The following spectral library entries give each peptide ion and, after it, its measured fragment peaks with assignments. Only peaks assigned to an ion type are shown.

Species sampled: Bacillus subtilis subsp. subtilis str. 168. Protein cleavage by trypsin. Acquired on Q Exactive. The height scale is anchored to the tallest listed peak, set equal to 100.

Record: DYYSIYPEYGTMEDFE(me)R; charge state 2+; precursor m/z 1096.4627
120.081  4 (Imm-F); 136.076  32 (Imm-Y); 173.129  2 (int(SI-CO)); 175.120  5 (y1); 199.109  3 (int(PE-CO)); 201.124  2 (int(SI));
227.104  3 (int(PE)); 251.103  28 (a2); 279.098  34 (b2); 299.139  3 (int(YY-CO)); 318.179  2 (y2); 327.135  2 (int(YY));
346.176  6 (int(YSI-H2O)); 364.189  1 (int(YSI)); 390.167  3 (int(YPE)); 414.169  2 (a3); 442.161  12 (b3); 465.247  10 (y3);
511.184  38 (b4-H2O); 529.195  7 (b4); 580.272  4 (y4); 624.270  8 (b5-H2O); 709.324  2 (y5); 775.834  2 (y12(2+));
840.363  2 (y6); 941.403  3 (y7); 998.428  10 (y8); 1161.481  10 (y9); 1272.515  1 (y10-H2O); 1290.522  3 (y10);
1387.585  100 (y11); 1550.650  36 (y12); 1663.738  3 (y13); 1750.760  2 (y14)
Probability: 0.90